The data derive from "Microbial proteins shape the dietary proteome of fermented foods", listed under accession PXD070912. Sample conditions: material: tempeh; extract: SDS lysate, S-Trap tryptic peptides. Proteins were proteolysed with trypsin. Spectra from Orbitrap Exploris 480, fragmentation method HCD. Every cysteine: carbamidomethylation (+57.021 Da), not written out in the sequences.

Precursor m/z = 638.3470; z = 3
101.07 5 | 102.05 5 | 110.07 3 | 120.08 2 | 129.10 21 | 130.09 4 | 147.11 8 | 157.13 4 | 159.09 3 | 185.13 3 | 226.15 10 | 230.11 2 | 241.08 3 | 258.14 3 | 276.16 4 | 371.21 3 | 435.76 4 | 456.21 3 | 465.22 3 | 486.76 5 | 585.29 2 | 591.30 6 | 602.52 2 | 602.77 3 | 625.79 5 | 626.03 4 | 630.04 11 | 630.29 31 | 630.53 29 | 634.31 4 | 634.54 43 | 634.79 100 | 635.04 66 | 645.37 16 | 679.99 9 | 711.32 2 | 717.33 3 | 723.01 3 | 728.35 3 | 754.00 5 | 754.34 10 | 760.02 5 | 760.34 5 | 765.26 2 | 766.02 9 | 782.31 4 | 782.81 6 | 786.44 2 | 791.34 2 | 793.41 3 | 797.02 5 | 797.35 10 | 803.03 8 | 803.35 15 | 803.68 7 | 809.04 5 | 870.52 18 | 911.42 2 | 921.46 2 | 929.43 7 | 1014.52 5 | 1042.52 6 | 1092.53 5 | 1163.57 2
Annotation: -
Peptide candidates: no reliable match
Observed mass: 1912.019 Da